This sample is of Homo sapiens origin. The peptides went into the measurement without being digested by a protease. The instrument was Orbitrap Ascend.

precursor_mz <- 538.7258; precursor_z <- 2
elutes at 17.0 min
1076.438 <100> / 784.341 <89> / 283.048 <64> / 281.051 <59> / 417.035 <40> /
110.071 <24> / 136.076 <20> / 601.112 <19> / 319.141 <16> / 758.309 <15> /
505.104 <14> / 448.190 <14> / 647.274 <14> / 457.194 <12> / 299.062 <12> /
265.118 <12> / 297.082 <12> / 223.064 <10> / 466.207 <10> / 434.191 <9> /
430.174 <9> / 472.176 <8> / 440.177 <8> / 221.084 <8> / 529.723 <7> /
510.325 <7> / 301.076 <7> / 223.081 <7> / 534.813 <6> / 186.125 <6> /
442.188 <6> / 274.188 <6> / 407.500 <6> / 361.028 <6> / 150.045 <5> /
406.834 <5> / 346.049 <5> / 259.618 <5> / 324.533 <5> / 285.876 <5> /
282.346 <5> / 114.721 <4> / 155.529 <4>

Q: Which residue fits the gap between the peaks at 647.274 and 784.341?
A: Taking the difference yields 137.067, in agreement with histidine (H), residue mass 137.059.

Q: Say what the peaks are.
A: y2 (319.141) | y4++ (259.618) | y5 (647.274) | y6 (784.341) | y7++ (457.194) | b3 (430.174) | b6 (758.309) | b7++ (448.190) | a2 (265.118) | p-H2O++ (529.723) | p (1076.438) | int. HEAQ (466.207) | Imm-H (110.071) | Imm-Y (136.076)

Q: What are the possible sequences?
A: YEHEAQHY - confident

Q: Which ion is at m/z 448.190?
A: Peak m/z 448.190 -> b7++: the first 7 residues (YEHEAQH), charge 2+.